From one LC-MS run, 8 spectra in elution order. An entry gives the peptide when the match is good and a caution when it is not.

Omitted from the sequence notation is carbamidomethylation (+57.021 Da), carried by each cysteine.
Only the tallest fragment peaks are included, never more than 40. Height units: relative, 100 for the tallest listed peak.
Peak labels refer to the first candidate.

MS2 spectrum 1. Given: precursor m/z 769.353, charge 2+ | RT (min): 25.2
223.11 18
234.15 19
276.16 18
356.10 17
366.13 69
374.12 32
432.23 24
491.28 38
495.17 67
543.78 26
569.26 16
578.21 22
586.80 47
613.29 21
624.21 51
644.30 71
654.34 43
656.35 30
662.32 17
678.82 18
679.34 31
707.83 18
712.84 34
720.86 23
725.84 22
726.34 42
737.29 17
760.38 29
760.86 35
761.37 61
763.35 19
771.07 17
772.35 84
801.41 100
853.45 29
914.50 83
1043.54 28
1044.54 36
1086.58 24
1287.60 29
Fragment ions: 801.41 -> y6, 914.50 -> y7, 644.30 -> y10++, 366.13 -> b3, 495.17 -> b4, 624.21 -> b5, 586.80 -> y9++, 654.34 -> y5, 491.28 -> y4, 1044.54 -> y8 isotope, 374.12 -> int DEE, 1287.60 -> y10, 1043.54 -> y8, 725.84 -> y11++, 737.29 -> b6, 356.10 -> int DEE-H2O
Match: SYDEELFYKESK
Chance of being right: 0.99
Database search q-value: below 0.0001
Order taken from the database: K9-K12

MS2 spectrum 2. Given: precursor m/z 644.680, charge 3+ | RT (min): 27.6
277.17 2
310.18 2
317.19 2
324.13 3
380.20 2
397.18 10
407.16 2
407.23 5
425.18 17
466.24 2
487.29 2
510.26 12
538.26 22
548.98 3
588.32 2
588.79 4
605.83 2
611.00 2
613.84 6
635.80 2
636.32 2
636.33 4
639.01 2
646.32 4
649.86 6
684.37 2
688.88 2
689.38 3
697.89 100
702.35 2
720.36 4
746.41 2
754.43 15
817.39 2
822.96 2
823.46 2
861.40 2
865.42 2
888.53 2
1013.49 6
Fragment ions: 697.89 -> y13++, 538.26 -> b5, 425.18 -> b4, 754.43 -> y14++, 510.26 -> a5, 397.18 -> a4, 613.84 -> y11++, 689.38 -> y13-NH3++, 324.13 -> int GEH, 548.98 -> y15+++, 823.46 -> y15++ isotope, 317.19 -> y3, 639.01 -> precursor-NH3+++, 407.16 -> b4-H2O, 822.96 -> y15++, 684.37 -> y6-NH3, 688.88 -> y13-H2O++
Match: TGEHLPAPTVIDRVEAAR
Chance of being right: 0.90
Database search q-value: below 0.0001
Order taken from the database: T1-E3, P6-A7, P8-E15, A16-R18

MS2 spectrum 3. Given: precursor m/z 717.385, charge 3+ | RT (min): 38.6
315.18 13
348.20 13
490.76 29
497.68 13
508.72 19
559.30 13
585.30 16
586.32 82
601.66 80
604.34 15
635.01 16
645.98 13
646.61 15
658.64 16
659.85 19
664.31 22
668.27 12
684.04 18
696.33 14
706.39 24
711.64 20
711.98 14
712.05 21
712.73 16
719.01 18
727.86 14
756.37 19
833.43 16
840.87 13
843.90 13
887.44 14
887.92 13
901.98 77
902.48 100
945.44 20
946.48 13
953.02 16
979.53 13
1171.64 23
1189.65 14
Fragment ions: 902.48 -> y16++ isotope, 586.32 -> y11++, 601.66 -> y16+++, 901.98 -> y16++, 1171.64 -> y11, 833.43 -> y8, 1189.65 -> b10, 979.53 -> b8, 348.20 -> b3
Match: TFVPHFHIPLQSGSNDILK
Chance of being right: 0.60
Close rivals: something else (0.40)

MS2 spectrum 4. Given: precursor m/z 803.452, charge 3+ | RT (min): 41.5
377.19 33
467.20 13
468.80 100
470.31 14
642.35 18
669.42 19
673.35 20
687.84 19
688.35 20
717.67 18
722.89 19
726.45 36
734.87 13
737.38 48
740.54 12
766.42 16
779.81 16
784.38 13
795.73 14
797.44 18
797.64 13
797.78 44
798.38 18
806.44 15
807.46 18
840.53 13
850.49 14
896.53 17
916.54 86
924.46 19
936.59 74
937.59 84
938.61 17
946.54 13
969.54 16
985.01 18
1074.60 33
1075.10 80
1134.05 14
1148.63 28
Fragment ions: 468.80 -> y9++, 916.54 -> y17++, 937.59 -> y9 isotope, 1075.10 -> y20++ isotope, 936.59 -> y9, 797.78 -> precursor-NH3+++, 726.45 -> y7, 1074.60 -> y20++, 669.42 -> y6
Match: IFDNSPSEIKLEVPIGPIAIQK
Chance of being right: 0.60
Close rivals: something else (0.40)

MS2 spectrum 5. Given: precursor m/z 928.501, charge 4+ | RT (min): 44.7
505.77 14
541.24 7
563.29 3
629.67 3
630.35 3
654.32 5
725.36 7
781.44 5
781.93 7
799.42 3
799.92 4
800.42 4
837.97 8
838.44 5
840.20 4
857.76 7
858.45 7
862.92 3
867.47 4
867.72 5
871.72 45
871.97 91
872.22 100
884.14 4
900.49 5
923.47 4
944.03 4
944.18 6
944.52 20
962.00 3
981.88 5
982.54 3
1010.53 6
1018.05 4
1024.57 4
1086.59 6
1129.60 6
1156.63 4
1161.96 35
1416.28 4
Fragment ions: 872.22 -> y30++++ 2nd isotope, 871.97 -> y30++++ isotope, 871.72 -> y30++++, 1161.96 -> y30+++, 505.77 -> y9++, 837.97 -> y15++, 781.93 -> y14++ isotope, 541.24 -> int PEWQ, 725.36 -> int PEWQIA, 1010.53 -> y9, 1129.60 -> y29+++, 1086.59 -> y28+++, 944.18 -> y25+++, 654.32 -> int PEWQI, 981.88 -> y26+++, 781.44 -> y14++, 1024.57 -> y27+++, 944.03 -> y17++, 629.67 -> y17+++, 563.29 -> y10++
Match: NIPEWQIAIELQNKFPDLPLIIDPSHITGDRK
Chance of being right: 0.90
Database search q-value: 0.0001
Protein: chorismate mutase (aroF, A0AAC9D037)
Protein positions: 178-209
Order taken from the database: N1-I2, A8-F15, P16-D17, P19-I22, P24-K32

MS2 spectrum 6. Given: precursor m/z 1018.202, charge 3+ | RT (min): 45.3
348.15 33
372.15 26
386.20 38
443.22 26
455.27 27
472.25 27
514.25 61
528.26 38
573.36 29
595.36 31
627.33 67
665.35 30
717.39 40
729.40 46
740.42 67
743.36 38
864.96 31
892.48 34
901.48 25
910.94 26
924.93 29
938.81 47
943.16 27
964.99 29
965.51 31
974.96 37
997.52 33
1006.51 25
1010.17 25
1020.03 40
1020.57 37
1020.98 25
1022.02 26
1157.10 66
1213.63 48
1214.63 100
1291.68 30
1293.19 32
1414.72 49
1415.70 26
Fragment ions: 627.33 -> b6, 740.42 -> b7, 1157.10 -> y20++, 1213.63 -> y21++, 528.26 -> b5, 864.96 -> y14++, 1291.68 -> y23++, 964.99 -> y16++
Match: IIDEGVLGDLVEAEIHFDRYNPLLSPK
Chance of being right: 0.60
Close rivals: something else (0.40)

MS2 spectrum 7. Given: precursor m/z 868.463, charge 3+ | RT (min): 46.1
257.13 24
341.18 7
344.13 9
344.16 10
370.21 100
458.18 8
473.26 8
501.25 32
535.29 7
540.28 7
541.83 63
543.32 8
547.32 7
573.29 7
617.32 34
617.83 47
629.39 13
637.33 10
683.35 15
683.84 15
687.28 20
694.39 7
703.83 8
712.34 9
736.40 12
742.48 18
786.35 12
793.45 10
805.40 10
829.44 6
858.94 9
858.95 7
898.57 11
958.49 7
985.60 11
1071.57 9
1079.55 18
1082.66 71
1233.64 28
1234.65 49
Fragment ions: 370.21 -> int AQLG, 1082.66 -> y11, 541.83 -> y11++, 742.48 -> y7, 1079.55 -> b10, 629.39 -> y6, 736.40 -> b7, 898.57 -> y9, 985.60 -> y10, 344.16 -> int TQN, 637.33 -> b6, 344.13 -> int PMD, 341.18 -> int VPSG
Match: GVGIYFVTQNPMDVPSGVLAQLGLK
Chance of being right: 0.65
Close rivals: GVGLYFVTQNPMDVPSGVLAQLGLK (0.25)

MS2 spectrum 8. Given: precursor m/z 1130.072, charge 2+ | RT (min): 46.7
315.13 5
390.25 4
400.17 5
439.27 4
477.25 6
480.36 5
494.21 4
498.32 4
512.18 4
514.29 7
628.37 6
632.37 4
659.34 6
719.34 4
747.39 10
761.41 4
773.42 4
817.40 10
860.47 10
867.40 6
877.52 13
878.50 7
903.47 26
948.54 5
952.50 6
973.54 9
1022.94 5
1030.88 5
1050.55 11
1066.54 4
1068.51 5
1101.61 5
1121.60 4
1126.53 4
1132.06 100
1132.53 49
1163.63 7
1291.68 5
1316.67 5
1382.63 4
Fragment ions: 877.52 -> b8, 514.29 -> b5, 867.40 -> y7, 948.54 -> b9, 761.41 -> b14++, 1382.63 -> y12
Match: GTEIILHIAEDSLEFLEDSK
Chance of being right: 0.90
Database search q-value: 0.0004
Order taken from the database: G1-I5, L6-I8, E10-L13, F15-K20

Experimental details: The sample analysed here came from Flavobacterium sp. F52. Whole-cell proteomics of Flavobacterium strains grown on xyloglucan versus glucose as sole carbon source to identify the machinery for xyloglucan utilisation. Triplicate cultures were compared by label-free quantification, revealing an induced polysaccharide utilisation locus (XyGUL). Sample details: strain: DSM2064 (UW101); material: whole cells; medium: minimal A medium with glucose. Digestion enzyme: trypsin. What were the spectra measured on? Orbitrap Fusion.